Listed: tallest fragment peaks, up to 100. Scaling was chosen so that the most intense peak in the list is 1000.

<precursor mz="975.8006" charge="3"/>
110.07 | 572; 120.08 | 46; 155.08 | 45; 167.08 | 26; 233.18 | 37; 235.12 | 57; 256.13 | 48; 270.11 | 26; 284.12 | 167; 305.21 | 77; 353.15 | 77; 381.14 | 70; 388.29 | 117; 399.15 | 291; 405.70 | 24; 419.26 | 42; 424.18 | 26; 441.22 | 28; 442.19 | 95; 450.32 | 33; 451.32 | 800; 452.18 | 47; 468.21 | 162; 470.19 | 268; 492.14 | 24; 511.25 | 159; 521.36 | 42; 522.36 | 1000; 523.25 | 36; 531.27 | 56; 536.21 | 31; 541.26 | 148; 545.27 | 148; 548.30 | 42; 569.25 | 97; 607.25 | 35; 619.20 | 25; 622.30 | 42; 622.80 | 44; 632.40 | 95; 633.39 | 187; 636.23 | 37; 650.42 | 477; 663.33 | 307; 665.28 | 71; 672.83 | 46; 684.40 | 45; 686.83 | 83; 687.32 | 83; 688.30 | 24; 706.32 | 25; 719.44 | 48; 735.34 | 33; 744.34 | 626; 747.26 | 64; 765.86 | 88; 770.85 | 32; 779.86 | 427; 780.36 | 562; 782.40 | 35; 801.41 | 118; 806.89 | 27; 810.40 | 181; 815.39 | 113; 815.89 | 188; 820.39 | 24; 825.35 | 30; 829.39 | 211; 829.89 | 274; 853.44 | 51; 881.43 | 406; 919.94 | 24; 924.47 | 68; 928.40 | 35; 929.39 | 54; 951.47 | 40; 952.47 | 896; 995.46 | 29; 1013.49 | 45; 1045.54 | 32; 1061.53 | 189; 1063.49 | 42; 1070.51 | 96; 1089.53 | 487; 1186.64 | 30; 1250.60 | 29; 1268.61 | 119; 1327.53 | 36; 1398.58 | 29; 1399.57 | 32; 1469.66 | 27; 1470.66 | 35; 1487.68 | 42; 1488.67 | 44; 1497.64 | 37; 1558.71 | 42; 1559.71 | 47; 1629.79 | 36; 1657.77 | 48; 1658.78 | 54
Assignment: (+304.21)-NEDFAAHPGEDAVPTGPDC(+47.98)QAK(+304.21) (confidence 0.90)
Mods: a TMTpro tag on the N-terminus, trioxidation on C19 and a TMTpro tag on K22
Elemental formula: C111[13C]14H191N29[15N]4O45S
Explained intensity: 82%
Bonds covered: 18 of 21
Order taken from the database: P8-G9, P14-T15, P17-D18
Fragment assignments: 522.36 -> y2, 952.47 -> b6, 451.32 -> y1, 744.34 -> b11^2+, 110.07 -> Imm-H, 780.36 -> b12^2+ iso1, 1089.53 -> b7, 650.42 -> y3, 779.86 -> b12^2+, 881.43 -> b5, 663.33 -> b3, 399.15 -> internal-PGED, 829.89 -> b13^2+ iso1, 470.19 -> internal-PGEDA, 829.39 -> b13^2+, 1061.53 -> a7, 633.39 -> y3-17, 810.40 -> b4, 284.12 -> internal-PGE, 468.21 -> internal-PTGPD, 545.27 -> b7^2+, 1268.61 -> y9, 801.41 -> y4, 569.25 -> internal-PGEDAV, 1070.51 -> y7, 632.40 -> y3-18, 687.32 -> b10^2+ iso1, 686.83 -> b10^2+, 305.21 -> whole tag, 924.47 -> a6, 235.12 -> internal-HP, 531.27 -> b2-17, 1658.78 -> b13 iso1, 853.44 -> a5, 1657.77 -> b13, 256.13 -> internal-PTG, 1559.71 -> b12 iso1, 120.08 -> Imm-F, 155.08 -> internal-PG, 1013.49 -> y6, 622.80 -> b9^2+ iso1, 1488.67 -> b11 iso1, 1558.71 -> b12, 622.30 -> b9^2+, 419.26 -> b1, 548.30 -> b2, 1487.68 -> b11, 1629.79 -> a13, 782.40 -> a4, 1470.66 -> b11-17, 735.34 -> b11-18^2+, 770.85 -> b12-18^2+, 1250.60 -> y9-18, 1469.66 -> b11-18, 270.11 -> internal-GPD, 619.20 -> internal-PTGPDC(+47.98), 820.39 -> b13-18^2+, 492.14 -> internal-PDC(+47.98)Q

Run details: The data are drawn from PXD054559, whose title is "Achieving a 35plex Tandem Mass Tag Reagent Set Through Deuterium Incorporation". Organism: Homo sapiens. Enzymatic digestion was performed using trypsin. MS2 fragmentation method: HCD.